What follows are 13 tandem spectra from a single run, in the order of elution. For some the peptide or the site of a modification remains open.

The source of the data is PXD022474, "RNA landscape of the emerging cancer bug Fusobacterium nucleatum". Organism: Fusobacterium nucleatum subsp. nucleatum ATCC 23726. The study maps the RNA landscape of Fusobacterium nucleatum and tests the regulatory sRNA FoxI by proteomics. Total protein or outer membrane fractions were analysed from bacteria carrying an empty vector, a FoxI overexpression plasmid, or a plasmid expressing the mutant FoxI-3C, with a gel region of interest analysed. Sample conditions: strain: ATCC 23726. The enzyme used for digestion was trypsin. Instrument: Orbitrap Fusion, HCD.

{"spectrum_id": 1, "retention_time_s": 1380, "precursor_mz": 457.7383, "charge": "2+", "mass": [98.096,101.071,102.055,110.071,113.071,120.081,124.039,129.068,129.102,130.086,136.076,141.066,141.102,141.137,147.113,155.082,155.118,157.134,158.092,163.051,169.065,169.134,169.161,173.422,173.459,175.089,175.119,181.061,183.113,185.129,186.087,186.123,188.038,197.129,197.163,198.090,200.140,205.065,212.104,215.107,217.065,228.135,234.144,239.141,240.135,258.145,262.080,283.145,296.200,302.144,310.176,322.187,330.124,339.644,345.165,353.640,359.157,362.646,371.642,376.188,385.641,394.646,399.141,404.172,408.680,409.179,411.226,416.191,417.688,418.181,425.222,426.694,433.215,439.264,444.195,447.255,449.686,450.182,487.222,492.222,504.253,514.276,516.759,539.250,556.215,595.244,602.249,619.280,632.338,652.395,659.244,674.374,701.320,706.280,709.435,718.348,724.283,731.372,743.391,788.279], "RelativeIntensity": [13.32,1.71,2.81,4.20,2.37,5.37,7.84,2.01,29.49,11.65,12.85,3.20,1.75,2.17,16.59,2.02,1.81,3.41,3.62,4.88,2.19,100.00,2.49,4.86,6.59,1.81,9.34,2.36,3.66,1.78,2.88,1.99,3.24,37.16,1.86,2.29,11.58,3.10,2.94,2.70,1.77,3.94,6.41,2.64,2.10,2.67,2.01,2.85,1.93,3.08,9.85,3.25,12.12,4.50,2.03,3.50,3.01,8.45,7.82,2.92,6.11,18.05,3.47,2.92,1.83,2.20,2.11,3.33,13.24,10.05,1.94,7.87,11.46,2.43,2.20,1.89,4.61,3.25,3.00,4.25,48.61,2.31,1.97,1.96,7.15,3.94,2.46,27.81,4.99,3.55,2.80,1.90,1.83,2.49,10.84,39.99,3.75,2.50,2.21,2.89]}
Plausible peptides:
#1 [+26.0157]-AVVDAGGSGR, probability 85%
Monoisotopic mass: 913.4617 Da
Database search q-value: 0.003
Order not shown by the fragments: A1-V2, G6-G9
Ions assigned: internal AG-28 at 101.071, internal AG at 129.068, y(1)-17 at 158.092, a(2) at 169.134, y(1) at 175.119, internal AGG at 186.087, b(2) at 197.129, b(3) at 296.200, y(3)-17 at 302.144, b(4) at 411.226, y(5)-17 at 416.191, y(5) at 433.215, y(6)-17 at 487.222, y(6) at 504.253, y(7)-17 at 602.249, y(7) at 619.280, y(8)-17 at 701.320, y(8) at 718.348

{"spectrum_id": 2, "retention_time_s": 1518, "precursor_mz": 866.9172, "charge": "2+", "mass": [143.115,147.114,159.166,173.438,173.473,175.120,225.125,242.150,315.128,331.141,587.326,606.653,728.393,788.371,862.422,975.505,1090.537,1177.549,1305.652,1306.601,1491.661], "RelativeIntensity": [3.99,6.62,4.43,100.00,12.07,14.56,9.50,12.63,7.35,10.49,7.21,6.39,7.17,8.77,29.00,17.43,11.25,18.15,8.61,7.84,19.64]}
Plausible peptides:
#1 IQGEQSDIGW[+31.9898]GNQIR, probability 90%
Molecular formula: C72H113N23O27
Monoisotopic mass: 1731.8176 Da
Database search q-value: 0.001
Order not shown by the fragments: I1-Q2, G3-Q5, G9-W10, G11-I14
Ions assigned: y(1) at 175.120, b(2)-17 at 225.125, b(2) at 242.150, y(5) at 587.326, y(6)-17 at 788.371, y(7) at 862.422, y(8) at 975.505, y(9) at 1090.537, y(10) at 1177.549, y(13) at 1491.661

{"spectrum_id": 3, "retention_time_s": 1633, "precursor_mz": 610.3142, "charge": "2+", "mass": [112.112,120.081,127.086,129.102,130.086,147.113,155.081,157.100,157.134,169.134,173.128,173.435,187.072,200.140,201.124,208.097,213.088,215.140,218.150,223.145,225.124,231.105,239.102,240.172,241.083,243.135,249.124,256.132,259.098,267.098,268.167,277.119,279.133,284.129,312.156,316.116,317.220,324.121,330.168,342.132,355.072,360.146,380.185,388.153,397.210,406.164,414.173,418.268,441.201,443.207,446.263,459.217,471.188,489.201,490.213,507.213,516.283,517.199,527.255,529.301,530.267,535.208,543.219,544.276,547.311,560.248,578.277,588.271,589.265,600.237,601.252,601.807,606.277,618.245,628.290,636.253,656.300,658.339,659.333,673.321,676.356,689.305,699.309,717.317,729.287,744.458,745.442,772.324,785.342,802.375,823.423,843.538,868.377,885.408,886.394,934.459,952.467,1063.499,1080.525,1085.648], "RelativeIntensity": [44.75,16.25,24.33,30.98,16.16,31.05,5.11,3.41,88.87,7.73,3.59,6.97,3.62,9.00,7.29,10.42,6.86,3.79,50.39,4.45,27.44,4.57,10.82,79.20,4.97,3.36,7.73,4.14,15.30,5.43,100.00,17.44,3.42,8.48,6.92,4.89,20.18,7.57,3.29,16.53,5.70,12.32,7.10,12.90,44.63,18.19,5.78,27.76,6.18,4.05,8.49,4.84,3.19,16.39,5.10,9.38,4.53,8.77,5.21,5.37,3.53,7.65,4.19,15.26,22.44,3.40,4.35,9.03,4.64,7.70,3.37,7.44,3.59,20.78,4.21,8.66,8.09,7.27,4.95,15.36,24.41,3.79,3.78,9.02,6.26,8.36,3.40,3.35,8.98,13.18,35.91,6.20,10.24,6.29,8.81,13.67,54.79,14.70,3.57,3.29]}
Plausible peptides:
#1 [+26.0157]-IQEFEETVAK, probability 90%
Monoisotopic mass: 1218.6132 Da
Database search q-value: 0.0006
Order not shown by the fragments: none
Ions assigned: a(1) at 112.112, imm. F at 120.081, y(1)-18 at 129.102, y(1)-17 at 130.086, y(1) at 147.113, y(2)-18 at 200.140, y(2)-17 at 201.124, y(2) at 218.150, a(2) at 240.172, internal EF-28 at 249.124, b(2) at 268.167, internal EF at 277.119, y(3) at 317.220, y(6)-17^2+ at 330.168, b(3)-17 at 380.185, internal EFE-18 at 388.153, b(3) at 397.210, internal EFE at 406.164, y(4) at 418.268, internal FEET at 507.213, a(4) at 516.283, b(4)-17 at 527.255, y(5)-18 at 529.301, internal EFEE at 535.208, b(4) at 544.276, y(5) at 547.311, p-17^2+ at 601.807, b(5)-17 at 656.300, y(6)-18 at 658.339, y(6)-17 at 659.333, b(5) at 673.321, y(6) at 676.356, b(6)-17 at 785.342, y(7) at 823.423, b(7)-18 at 885.408, b(7)-17 at 886.394, y(8)-18 at 934.459, y(8) at 952.467, y(9)-17 at 1063.499, y(9) at 1080.525

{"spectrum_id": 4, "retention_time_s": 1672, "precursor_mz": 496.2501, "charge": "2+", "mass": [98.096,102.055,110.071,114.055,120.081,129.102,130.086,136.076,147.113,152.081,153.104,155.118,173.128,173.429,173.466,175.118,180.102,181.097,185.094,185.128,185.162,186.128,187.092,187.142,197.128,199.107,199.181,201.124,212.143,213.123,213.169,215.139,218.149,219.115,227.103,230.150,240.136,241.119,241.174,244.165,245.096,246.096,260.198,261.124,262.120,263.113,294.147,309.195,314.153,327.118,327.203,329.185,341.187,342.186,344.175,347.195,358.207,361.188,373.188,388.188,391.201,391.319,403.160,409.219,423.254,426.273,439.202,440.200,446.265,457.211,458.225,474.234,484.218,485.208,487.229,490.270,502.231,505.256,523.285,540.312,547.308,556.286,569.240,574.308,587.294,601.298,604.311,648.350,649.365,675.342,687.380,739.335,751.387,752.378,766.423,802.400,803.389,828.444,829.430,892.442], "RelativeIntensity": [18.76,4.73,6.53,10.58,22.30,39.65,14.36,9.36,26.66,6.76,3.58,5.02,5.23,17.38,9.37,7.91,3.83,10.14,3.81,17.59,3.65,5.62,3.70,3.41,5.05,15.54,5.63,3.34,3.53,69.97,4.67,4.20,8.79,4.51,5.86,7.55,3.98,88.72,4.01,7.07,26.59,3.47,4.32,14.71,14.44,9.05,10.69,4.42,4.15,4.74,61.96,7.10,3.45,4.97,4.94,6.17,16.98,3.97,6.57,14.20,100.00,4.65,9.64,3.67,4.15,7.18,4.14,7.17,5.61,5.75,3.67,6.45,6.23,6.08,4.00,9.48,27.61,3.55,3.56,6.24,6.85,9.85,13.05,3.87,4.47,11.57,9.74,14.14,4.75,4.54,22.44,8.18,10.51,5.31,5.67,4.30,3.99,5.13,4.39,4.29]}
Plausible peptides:
#1 [+26.0157]-VDFNVPM[+15.9949]K, probability 90%
Monoisotopic mass: 990.4845 Da
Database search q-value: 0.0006
Order not shown by the fragments: V1-D2
Ions assigned: a(1) at 98.096, imm. F at 120.081, y(1)-18 at 129.102, y(1)-17 at 130.086, y(1) at 147.113, internal VP at 197.128, a(2) at 213.123, y(2)-64 at 230.150, b(2) at 241.119, internal PM[+15.9949] at 245.096, internal FN at 262.120, y(2) at 294.147, y(3)-64 at 327.203, internal FNV at 361.188, y(3)-18 at 373.188, b(3) at 388.188, y(3) at 391.201, y(4)-64 at 426.273, a(4) at 474.234, b(4)-18 at 484.218, b(4)-17 at 485.208, y(4) at 490.270, b(4) at 502.231, y(5)-64 at 540.312, b(5) at 601.298, y(5) at 604.311, y(6)-64 at 687.380, y(6) at 751.387

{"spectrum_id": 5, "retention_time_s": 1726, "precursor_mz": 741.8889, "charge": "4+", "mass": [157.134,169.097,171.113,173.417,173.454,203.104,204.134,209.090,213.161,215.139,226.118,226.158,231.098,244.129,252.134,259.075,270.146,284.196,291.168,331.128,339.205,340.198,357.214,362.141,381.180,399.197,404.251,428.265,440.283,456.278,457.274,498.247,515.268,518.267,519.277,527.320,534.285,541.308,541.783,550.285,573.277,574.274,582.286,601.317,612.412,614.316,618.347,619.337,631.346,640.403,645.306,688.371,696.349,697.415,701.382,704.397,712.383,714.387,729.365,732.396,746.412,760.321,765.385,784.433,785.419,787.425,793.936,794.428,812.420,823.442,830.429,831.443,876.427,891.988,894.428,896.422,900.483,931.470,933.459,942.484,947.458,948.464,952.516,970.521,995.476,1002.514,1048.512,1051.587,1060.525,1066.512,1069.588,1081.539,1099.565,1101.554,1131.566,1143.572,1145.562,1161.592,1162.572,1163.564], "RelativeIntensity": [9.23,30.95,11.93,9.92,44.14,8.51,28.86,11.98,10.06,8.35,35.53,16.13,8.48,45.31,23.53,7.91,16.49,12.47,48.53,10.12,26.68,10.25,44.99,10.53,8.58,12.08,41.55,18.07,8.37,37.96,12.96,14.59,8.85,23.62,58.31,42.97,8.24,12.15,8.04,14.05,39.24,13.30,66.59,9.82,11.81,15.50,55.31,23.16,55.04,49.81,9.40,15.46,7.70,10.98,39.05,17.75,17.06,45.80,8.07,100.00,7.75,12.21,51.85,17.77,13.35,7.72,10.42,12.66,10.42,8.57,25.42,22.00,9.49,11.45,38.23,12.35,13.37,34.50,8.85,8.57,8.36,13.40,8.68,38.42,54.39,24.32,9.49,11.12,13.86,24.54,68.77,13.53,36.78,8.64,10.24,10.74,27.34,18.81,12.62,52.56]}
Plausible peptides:
#1 DKIVAIGSGEVPKEYLTPATEM[+15.9949]VDLSGK with an M+1 precursor, probability 99%
Molecular formula: C130H215N31O45S
Monoisotopic mass: 2962.5209 Da
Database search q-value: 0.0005
Order not shown by the fragments: D1-K2, G7-E10, P12-Y15, L16-T17, G27-K28
Ions assigned: internal PA at 169.097, internal VA at 171.113, internal TE-28 at 203.104, y(2) at 204.134, internal IV at 213.161, internal LT at 215.139, b(2)-18 at 226.118, internal PK at 226.158, internal TE at 231.098, b(2) at 244.129, internal TPA-18 at 252.134, internal TPA at 270.146, internal IVA at 284.196, y(3) at 291.168, internal GSGE at 331.128, b(3)-18 at 339.205, b(3) at 357.214, internal M[+15.9949]VD at 362.141, y(4) at 404.251, b(4) at 456.278, y(9)^2+ at 498.247, y(5) at 519.277, b(5) at 527.320, y(11)-64^2+ at 550.285, y(11)-18^2+ at 573.277, y(11)^2+ at 582.286, y(6)-17 at 601.317, a(6) at 612.412, y(6) at 618.347, internal PKEYL at 631.346, b(6) at 640.403, y(7)-64 at 701.382, internal PKEYLT at 732.396, y(7) at 765.385, b(15)-17^2+ at 785.419, b(15)^2+ at 793.936, y(8)-64 at 830.429, y(8)-18 at 876.427, b(17)-18^2+ at 891.988, y(8) at 894.428, y(9)-64 at 931.470, b(10)-18 at 952.516, b(10) at 970.521, y(9) at 995.476, y(10)-64 at 1002.514, y(10)-18 at 1048.512, b(11)-18 at 1051.587, y(10) at 1066.512, b(11) at 1069.588, y(20)-18^2+ at 1081.539, y(11)-64 at 1099.565, y(11)-18 at 1145.562, y(22)^2+ at 1162.572, y(11) at 1163.564

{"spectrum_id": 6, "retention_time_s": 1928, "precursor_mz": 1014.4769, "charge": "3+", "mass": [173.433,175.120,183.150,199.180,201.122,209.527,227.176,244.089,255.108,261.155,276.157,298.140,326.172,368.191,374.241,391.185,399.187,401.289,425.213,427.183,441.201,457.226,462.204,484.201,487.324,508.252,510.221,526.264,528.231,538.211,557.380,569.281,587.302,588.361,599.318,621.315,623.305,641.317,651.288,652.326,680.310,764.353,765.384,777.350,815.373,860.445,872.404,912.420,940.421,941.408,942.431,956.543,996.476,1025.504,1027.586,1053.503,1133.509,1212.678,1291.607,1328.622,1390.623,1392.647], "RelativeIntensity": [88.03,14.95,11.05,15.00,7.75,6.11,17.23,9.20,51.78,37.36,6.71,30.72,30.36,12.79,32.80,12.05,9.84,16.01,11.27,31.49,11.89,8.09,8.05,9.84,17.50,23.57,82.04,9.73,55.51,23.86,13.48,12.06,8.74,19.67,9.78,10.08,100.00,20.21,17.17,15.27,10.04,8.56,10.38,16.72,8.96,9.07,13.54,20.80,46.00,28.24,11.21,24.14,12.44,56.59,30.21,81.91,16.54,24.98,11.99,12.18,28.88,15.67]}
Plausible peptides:
#1 TERFENYIPLDN[+0.9840]GVTYNSYLIM[+15.9949]DEK, probability 90%
Molecular formula: C135H201N31O47S
Monoisotopic mass: 3040.4012 Da
Order not shown by the fragments: T1-N6, P9-V14, Y16-I21, E24-K25
Ions assigned: y(2) at 276.157, internal PLD at 326.172, y(3) at 391.185, internal PLDN[+0.9840] at 441.201, b(7)-17^2+ at 462.204, y(4) at 538.211, b(6) at 777.350, a(7) at 912.420, b(7) at 940.421, y(8)-18 at 996.476, b(8) at 1053.503, y(10) at 1291.607, y(11) at 1392.647

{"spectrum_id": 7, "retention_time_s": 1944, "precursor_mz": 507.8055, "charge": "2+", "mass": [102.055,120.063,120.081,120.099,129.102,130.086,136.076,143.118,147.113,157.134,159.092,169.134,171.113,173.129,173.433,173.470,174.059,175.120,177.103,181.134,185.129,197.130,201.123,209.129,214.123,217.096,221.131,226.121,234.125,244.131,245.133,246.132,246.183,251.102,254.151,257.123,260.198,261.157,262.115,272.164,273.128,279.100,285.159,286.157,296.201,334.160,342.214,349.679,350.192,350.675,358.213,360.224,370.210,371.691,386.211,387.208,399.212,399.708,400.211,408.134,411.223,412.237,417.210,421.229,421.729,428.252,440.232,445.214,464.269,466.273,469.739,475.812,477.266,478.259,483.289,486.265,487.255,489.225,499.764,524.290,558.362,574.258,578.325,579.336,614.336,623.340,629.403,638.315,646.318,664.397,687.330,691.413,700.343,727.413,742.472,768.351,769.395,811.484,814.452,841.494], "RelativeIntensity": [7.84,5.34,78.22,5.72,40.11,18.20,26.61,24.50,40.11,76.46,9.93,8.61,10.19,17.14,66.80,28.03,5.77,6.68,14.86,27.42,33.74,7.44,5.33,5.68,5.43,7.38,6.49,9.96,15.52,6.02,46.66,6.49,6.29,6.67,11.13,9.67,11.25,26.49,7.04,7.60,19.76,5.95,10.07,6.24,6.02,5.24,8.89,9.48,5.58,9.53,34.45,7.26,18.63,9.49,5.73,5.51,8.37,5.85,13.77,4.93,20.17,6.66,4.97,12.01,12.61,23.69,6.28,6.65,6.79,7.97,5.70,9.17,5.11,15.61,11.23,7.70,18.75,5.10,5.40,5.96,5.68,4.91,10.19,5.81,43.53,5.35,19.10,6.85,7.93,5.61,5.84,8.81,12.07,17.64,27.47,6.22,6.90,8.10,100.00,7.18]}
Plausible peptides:
#1 [+42.0106]-MVIAANIIK, probability 70%
Ions assigned: y(1)-18 at 129.102, y(1)-17 at 130.086, y(1) at 147.113, b(1) at 174.059, a(2) at 245.133, y(2) at 260.198, b(2) at 273.128, a(3) at 358.213, b(3) at 386.211, y(5) at 558.362, y(6) at 629.403

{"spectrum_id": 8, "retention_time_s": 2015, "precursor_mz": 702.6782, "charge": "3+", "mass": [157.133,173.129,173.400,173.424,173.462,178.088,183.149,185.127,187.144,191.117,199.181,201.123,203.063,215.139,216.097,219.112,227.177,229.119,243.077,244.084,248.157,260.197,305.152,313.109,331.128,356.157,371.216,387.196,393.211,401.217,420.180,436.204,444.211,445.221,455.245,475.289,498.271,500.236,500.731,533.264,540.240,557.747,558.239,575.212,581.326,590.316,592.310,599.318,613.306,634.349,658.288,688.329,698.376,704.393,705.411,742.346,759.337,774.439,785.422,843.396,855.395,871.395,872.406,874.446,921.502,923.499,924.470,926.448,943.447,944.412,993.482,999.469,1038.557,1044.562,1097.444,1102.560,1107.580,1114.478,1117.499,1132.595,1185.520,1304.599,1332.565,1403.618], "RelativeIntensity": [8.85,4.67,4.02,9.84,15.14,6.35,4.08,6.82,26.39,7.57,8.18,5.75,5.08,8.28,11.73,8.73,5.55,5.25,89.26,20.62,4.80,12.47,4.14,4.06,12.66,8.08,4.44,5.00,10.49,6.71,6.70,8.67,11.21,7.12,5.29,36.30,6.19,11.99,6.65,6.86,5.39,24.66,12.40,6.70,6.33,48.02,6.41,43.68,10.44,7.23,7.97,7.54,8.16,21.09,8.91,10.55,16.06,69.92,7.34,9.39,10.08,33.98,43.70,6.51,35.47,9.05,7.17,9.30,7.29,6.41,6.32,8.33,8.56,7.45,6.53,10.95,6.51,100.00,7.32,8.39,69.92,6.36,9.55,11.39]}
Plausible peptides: unassigned

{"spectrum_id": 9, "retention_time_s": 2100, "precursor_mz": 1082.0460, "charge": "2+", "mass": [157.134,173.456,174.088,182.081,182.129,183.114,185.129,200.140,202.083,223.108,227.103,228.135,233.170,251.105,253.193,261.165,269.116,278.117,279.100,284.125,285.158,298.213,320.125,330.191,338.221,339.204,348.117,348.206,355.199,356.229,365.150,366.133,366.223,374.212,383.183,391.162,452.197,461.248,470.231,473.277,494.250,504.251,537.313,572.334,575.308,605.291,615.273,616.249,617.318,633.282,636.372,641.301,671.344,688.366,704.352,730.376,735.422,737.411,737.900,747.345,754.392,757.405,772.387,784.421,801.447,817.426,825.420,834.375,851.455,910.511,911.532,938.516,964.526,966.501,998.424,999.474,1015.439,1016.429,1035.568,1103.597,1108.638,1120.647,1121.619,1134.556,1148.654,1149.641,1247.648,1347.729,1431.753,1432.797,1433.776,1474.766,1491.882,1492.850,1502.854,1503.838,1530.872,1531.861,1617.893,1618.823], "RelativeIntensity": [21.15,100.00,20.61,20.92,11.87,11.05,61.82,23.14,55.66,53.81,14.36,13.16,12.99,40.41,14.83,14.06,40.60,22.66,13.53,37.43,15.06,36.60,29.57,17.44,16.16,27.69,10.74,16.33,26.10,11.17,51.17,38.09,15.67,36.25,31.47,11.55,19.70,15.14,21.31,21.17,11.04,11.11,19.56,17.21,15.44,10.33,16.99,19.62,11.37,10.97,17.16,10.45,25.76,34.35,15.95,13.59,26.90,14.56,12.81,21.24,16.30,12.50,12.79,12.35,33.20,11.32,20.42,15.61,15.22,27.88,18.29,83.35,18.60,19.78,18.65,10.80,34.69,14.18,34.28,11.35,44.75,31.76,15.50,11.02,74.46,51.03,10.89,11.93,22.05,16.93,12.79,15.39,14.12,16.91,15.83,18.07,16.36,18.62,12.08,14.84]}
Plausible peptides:
#1 LALFENIHPIPEGVSYNSY, probability 99%
Molecular formula: C101H147N23O30
Monoisotopic mass: 2162.0684 Da
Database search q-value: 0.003
Order not shown by the fragments: L1-A2, F4-N6, P11-G13, V14-S15, Y16-N17
Ions assigned: a(2) at 157.134, y(1) at 182.081, b(2) at 185.129, y(2)-18 at 251.105, y(2) at 269.116, internal PEG at 284.125, b(3) at 298.213, internal IHP at 348.206, y(3)-18 at 365.150, y(3)-17 at 366.133, internal FEN at 391.162, b(6)-17 at 671.344, b(6) at 688.366, b(14)-17^2+ at 757.405, b(7)-17 at 784.421, b(7) at 801.447, a(8) at 910.511, b(8) at 938.516, y(9)-17 at 998.424, y(9) at 1015.439, b(9) at 1035.568, a(10) at 1120.647, b(10) at 1148.654, b(13) at 1431.753, b(15) at 1617.893

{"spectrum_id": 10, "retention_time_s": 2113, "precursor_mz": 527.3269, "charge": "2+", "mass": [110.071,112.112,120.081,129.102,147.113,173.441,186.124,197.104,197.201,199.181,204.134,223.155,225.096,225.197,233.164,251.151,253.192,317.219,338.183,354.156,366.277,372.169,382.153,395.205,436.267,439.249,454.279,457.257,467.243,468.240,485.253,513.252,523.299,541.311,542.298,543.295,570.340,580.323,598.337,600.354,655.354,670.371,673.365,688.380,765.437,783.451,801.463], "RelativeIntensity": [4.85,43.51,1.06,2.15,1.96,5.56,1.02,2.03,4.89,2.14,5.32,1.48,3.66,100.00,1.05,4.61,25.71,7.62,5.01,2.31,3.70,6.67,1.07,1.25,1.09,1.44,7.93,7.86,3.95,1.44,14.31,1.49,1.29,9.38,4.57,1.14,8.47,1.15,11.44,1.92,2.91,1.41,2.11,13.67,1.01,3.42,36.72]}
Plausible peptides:
#1 [+26.0157]-LILFSHLGK, probability 85%
Monoisotopic mass: 1052.6383 Da
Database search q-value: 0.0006
Order not shown by the fragments: L1-I2
Ions assigned: imm. H at 110.071, a(1) at 112.112, imm. F at 120.081, y(1)-18 at 129.102, y(1) at 147.113, y(2)-18 at 186.124, y(2) at 204.134, internal HL-28 at 223.155, a(2) at 225.197, internal HL at 251.151, b(2) at 253.192, y(3) at 317.219, internal SHL at 338.183, internal FSH-18 at 354.156, b(3) at 366.277, internal FSH at 372.169, internal SHLG at 395.205, y(4)-18 at 436.267, y(4) at 454.279, internal LFSH at 485.253, y(5)-18 at 523.299, y(5) at 541.311, y(6)-18 at 670.371, y(6) at 688.380, y(7)-18 at 783.451, y(7) at 801.463

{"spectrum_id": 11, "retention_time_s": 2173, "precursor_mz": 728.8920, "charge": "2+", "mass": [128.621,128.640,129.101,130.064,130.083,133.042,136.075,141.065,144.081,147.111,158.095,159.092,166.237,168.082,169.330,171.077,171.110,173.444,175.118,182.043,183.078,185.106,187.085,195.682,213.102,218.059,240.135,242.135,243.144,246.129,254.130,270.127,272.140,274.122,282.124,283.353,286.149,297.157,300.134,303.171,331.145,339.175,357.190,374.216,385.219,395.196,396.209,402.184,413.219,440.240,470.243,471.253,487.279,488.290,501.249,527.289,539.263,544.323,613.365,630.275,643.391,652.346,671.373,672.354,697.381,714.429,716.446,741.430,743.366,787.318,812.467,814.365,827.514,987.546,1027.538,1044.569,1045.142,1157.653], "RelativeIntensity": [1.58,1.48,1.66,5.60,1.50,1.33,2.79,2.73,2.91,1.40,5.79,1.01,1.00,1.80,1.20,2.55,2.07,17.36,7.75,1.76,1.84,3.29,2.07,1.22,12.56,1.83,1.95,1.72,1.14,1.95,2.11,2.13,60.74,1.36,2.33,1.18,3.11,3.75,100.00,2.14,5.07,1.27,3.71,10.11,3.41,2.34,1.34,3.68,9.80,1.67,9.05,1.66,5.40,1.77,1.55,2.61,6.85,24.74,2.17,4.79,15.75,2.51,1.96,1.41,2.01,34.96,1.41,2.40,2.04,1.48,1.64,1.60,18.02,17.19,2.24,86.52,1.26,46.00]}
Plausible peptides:
#1 [+26.0157]-SWIGC[+57.0215]IAVGIAQR, probability 85%
Monoisotopic mass: 1455.7657 Da
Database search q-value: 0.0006
Order not shown by the fragments: S1-W2, G9-I10, A11-Q12
Ions assigned: imm. C(cam) at 133.042, y(1)-17 at 158.095, imm. W at 159.092, y(1) at 175.118, internal GC[+57.0215] at 218.059, internal C[+57.0215]I-28 at 246.129, a(2) at 272.140, internal C[+57.0215]I at 274.122, b(2)-18 at 282.124, y(2)-17 at 286.149, b(2) at 300.134, internal IGC[+57.0215] at 331.145, y(3)-17 at 357.190, y(3) at 374.216, internal GC[+57.0215]IA at 402.184, b(3) at 413.219, b(4) at 470.243, y(5) at 544.323, b(5) at 630.275, y(6) at 643.391, y(7) at 714.429, b(6) at 743.366, y(8) at 827.514, y(9) at 987.546, y(10)-17 at 1027.538, y(10) at 1044.569, y(11) at 1157.653

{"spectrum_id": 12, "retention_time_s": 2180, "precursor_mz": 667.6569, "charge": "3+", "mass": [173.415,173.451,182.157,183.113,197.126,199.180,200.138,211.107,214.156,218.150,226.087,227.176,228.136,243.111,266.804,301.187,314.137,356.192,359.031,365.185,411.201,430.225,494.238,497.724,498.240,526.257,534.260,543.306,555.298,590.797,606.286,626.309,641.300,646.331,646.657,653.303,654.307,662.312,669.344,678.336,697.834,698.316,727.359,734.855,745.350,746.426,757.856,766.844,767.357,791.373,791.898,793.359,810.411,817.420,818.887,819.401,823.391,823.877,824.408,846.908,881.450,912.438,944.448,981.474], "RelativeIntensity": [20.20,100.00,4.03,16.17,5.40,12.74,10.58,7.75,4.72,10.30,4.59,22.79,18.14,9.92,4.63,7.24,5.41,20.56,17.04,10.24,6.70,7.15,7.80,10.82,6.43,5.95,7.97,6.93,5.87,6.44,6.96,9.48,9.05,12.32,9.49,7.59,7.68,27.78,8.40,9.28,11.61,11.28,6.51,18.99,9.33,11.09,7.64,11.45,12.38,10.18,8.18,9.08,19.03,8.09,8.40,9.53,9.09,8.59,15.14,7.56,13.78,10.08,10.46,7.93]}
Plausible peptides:
#1 LNQIGSLTETLDAIEM[+15.9949]AK + a calcium ion in place of two protons (+37.947 Da) (site open), probability 40%
Ions assigned: a(2) at 200.138, b(2)-17 at 211.107, y(2) at 218.150, b(2) at 228.136, y(3)-64 at 301.187, b(3) at 356.192, y(3) at 365.185, y(6) at 678.336, y(14)^2+ at 766.844, y(15)^2+ at 823.391, y(17)-64^2+ at 912.438, y(17)^2+ at 944.448

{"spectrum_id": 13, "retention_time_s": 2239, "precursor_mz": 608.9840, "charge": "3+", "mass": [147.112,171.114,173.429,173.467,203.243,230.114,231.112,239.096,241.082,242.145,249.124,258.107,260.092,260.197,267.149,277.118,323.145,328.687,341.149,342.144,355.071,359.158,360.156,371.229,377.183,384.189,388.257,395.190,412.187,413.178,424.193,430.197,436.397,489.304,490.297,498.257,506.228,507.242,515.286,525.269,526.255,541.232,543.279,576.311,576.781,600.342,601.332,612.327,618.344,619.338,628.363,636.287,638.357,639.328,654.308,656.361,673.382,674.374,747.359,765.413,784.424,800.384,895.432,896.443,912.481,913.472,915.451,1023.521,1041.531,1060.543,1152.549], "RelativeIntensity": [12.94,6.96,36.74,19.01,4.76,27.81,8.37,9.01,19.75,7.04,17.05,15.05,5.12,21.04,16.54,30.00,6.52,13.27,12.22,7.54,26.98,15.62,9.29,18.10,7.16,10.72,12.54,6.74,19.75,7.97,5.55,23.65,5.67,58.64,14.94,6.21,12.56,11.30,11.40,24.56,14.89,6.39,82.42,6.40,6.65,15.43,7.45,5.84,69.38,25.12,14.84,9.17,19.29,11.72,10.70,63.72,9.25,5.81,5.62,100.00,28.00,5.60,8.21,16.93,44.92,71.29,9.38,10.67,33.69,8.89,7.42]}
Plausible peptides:
#1 [+42.0106]-KSGDLLQEFFETQIK, probability 90%
Molecular formula: C83H129N19O27
Monoisotopic mass: 1823.9305 Da
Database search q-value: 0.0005
Order not shown by the fragments: S2-D4
Ions assigned: y(1) at 147.112, b(1) at 171.114, internal TQ at 230.114, internal EF-28 at 249.124, internal QE at 258.107, y(2) at 260.197, internal EF at 277.118, b(6)^2+ at 328.687, internal ETQ-18 at 341.149, internal ETQ at 359.158, y(3)-17 at 371.229, y(3) at 388.257, b(4)-18 at 412.187, b(4) at 430.197, y(4) at 489.304, internal FETQ at 506.228, a(5) at 515.286, b(5)-18 at 525.269, b(5)-17 at 526.255, b(5) at 543.279, y(9)-17^2+ at 576.781, y(5)-18 at 600.342, y(5) at 618.344, b(6)-18 at 638.357, b(6)-17 at 639.328, b(6) at 656.361, y(6) at 765.413, b(7) at 784.424, b(8)-17 at 896.443, y(7) at 912.481, b(8) at 913.472, y(8)-18 at 1023.521, y(8) at 1041.531, b(9) at 1060.543, y(9)-17 at 1152.549